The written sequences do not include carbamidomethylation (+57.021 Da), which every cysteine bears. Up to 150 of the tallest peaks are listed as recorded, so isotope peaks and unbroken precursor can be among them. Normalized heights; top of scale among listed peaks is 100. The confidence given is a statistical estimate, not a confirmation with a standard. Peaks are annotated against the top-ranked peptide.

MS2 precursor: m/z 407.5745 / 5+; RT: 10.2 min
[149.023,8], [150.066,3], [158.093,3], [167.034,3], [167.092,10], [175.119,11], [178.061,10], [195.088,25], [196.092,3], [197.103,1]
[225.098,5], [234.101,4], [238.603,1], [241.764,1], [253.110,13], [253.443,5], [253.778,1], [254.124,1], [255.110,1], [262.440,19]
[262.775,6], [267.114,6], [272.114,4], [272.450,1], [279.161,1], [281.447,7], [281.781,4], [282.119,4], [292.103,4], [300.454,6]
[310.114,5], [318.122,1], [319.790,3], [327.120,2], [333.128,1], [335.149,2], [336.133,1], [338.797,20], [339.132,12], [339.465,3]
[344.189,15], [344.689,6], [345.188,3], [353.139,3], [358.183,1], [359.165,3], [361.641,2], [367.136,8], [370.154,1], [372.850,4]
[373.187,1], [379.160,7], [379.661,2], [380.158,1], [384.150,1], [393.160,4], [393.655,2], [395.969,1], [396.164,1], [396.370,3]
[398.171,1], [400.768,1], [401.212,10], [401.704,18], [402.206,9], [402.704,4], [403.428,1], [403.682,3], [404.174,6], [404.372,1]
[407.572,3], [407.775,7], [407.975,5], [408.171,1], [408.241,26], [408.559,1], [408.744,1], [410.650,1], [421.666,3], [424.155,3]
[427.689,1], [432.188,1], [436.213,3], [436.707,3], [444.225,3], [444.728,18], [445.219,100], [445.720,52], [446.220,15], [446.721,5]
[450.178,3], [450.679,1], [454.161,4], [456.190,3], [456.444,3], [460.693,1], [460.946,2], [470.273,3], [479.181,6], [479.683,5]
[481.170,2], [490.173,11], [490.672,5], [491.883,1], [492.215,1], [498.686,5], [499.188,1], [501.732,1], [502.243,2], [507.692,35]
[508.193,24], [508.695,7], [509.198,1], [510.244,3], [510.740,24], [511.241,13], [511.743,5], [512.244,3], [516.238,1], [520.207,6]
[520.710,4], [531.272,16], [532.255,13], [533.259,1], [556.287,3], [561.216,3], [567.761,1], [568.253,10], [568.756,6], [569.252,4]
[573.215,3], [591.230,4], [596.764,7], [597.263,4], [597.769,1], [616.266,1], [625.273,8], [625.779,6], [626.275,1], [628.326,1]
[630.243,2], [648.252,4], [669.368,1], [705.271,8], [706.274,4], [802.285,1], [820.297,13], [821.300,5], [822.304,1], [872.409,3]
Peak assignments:
| m/z | ion |
|---|---|
| 158.093 | y1-NH3 |
| 167.092 | a2 |
| 175.119 | y1 |
| 195.088 | b2 |
| 196.092 | b2 isotope |
| 197.103 | int(HS-CO) |
| 225.098 | int(HS) |
| 262.440 | b8+++ |
| 262.775 | b8+++ isotope |
| 281.447 | b9+++ |
| 281.781 | b9+++ isotope |
| 282.119 | a3 |
| 292.103 | b3-H2O |
| 300.454 | b10+++ |
| 310.114 | b3 |
| 318.122 | y2-NH3 |
| 335.149 | y2 |
| 338.797 | b11+++ |
| 339.132 | b11+++ isotope |
| 339.465 | b11+++ 2nd isotope |
| 344.189 | y5++ |
| 344.689 | y5++ isotope |
| 345.188 | y5++ 2nd isotope |
| 359.165 | int(SN(deam)R) |
| 367.136 | b4 |
| 384.150 | b8-H2O++ |
| 393.160 | b8++ |
| 396.164 | a5 |
| 401.704 | y6++ |
| 402.206 | y6++ isotope |
| 402.704 | y6++ 2nd isotope |
| 407.572 | prec^5 |
| 407.775 | prec^5 isotope |
| 407.975 | prec^5 2nd isotope |
| 421.666 | b9++ |
| 424.155 | b5 |
| 436.213 | y7-H2O++ |
| 436.707 | y7-NH3++ |
| 445.219 | y7++ |
| 445.720 | y7++ isotope |
| 446.220 | y7++ 2nd isotope |
| 446.721 | y7++ 3rd isotope |
| 450.178 | b10++ |
| 450.679 | b10++ isotope |
| 491.883 | y13+++ |
| 492.215 | y13+++ isotope |
| 498.686 | b11-H2O++ |
| 499.188 | b11-H2O++ isotope |
| 501.732 | y8-H2O++ |
| 507.692 | b11++ |
| 508.193 | b11++ isotope |
| 508.695 | b11++ 2nd isotope |
| 509.198 | b11++ 3rd isotope |
| 510.740 | y8++ |
| 511.241 | y8++ isotope |
| 511.743 | y8++ 2nd isotope |
| 512.244 | y8++ 3rd isotope |
| 531.272 | y4 |
| 561.216 | b6 |
| 568.253 | y9++ |
| 568.756 | y9++ isotope |
| 573.215 | b12++ |
| 596.764 | y10++ |
| 597.263 | y10++ isotope |
| 597.769 | y10++ 2nd isotope |
| 616.266 | y11-H2O++ |
| 625.273 | y11++ |
| 625.779 | y11++ isotope |
| 626.275 | y11++ 2nd isotope |
| 630.243 | b7-H2O |
| 648.252 | b7 |
| 872.409 | y7-NH3 |
Sequence: GHDGGHSHGGDMSN(deam)RPVCR - 0.99
Mods: deamidation on N14; Molecular formula: C78H120N32O29S2; Theoretical neutral mass: 2032.8340 Da; Precursor error: +1.0 ppm; Cleavages seen: 16 of 18; Source protein: Serine/threonine-protein phosphatase 1 regulatory subunit 10 (PPP1R10, Q96QC0); Neutral mass: 2032.836 Da

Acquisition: The sample material stems from Homo sapiens. Digestion was done with trypsin. Fragmentation was carried out by HCD.